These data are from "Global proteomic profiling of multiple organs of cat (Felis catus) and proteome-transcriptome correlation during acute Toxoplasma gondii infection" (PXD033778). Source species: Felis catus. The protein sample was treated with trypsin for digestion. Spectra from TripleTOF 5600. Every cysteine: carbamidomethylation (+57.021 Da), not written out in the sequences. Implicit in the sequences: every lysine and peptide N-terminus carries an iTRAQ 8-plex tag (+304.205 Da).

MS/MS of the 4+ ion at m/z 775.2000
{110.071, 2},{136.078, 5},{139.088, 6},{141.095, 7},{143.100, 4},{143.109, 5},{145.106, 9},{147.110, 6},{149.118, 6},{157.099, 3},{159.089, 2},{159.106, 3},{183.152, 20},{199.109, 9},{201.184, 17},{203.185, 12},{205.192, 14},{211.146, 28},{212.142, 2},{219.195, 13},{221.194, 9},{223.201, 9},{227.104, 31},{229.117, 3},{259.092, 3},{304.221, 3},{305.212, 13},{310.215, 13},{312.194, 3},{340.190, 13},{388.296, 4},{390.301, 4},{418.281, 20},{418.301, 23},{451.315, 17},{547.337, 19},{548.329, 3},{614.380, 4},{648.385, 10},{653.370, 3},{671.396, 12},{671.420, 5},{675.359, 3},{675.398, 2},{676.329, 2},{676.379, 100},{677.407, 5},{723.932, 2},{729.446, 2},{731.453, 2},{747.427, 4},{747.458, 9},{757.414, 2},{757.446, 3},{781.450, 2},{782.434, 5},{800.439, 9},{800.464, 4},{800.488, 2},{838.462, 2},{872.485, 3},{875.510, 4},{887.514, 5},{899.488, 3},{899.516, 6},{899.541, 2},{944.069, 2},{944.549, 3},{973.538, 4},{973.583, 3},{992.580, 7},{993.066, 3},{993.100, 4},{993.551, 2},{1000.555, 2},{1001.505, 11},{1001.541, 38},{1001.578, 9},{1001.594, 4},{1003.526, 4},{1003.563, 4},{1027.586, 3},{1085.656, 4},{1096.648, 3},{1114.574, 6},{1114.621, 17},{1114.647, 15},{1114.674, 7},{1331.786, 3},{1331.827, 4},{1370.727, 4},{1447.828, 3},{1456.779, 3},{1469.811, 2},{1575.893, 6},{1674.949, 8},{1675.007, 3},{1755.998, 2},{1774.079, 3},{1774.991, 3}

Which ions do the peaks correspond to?
451.315  y1 +K
614.380  y2 +Y
671.396  y3 +G
800.439  y4 +E
899.516  y5 +V
1331.827  y6 +K
723.932  y7^2+ +D
1575.893  y8 +E
1674.949  y9 +V
887.514  y10^2+ +V
944.069  y11^2+ +L
992.580  y12^2+ +P
418.301  b1 +I
547.337  b2 +E
676.379  b3 +E
1001.541  b6 +VPE
1114.621  b7 +L
782.434  y4-18
1755.998  y10-18
757.446  b4-18
390.301  a1
648.385  a3
136.078  imm(Y)
305.212  cleaved tag

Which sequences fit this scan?
IEEVPELPLVVEDKVEGYK - near certain